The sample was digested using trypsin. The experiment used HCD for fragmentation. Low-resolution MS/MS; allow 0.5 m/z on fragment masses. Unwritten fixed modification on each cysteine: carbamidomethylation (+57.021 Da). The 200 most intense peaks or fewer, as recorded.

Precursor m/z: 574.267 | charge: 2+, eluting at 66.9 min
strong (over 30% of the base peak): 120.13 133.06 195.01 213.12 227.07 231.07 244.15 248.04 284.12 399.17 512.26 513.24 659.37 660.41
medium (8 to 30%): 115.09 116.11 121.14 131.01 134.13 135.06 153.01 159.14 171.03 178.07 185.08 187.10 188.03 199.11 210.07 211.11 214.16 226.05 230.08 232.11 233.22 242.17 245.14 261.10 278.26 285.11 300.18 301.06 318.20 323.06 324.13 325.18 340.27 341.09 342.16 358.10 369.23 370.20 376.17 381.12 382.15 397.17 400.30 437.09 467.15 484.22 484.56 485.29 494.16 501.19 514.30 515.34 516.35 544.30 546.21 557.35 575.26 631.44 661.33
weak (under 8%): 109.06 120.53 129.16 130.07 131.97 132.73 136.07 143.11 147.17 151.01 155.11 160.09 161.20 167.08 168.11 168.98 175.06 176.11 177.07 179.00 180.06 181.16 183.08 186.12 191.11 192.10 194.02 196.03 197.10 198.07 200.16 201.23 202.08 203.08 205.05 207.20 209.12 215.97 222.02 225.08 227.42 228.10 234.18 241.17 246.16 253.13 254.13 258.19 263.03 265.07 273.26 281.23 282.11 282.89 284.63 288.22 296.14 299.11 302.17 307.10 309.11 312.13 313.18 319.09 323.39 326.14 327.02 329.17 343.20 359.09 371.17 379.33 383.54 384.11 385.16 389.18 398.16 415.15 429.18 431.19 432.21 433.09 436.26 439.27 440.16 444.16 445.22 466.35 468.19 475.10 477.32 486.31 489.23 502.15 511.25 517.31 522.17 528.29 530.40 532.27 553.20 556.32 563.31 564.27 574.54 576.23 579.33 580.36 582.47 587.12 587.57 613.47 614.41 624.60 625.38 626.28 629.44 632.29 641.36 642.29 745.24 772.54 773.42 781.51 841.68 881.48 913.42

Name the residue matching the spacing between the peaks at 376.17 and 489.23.
Between the peaks lies a gap of 113.06, matching leucine or isoleucine (L/I), for which the residue mass is 113.08.

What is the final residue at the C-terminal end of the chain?
N (asparagine).

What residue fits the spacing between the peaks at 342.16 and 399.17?
With a residue mass of 57.02, glycine (G) matches the gap of 57.01.

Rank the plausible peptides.
DPEGLFLQDN (99%)

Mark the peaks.
115.09  y1-H2O
120.13  Imm-F
133.06  y1
185.08  a2
195.01  b2-H2O
213.12  b2
230.08  y2-H2O
231.07  y2-NH3
248.04  y2
324.13  b3-H2O
342.16  b3
376.17  y3
381.12  b4-H2O
399.17  b4
400.30  b4 13C
489.23  y4
512.26  b5
641.36  b6-H2O
659.37  b6

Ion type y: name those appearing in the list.
y1, y2, y3 and y4.

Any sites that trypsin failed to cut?
None were missed.

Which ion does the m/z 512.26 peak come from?
The peak at m/z 512.26 is the ion b5, which here means the first 5 residues (DPEGL), charge 1+.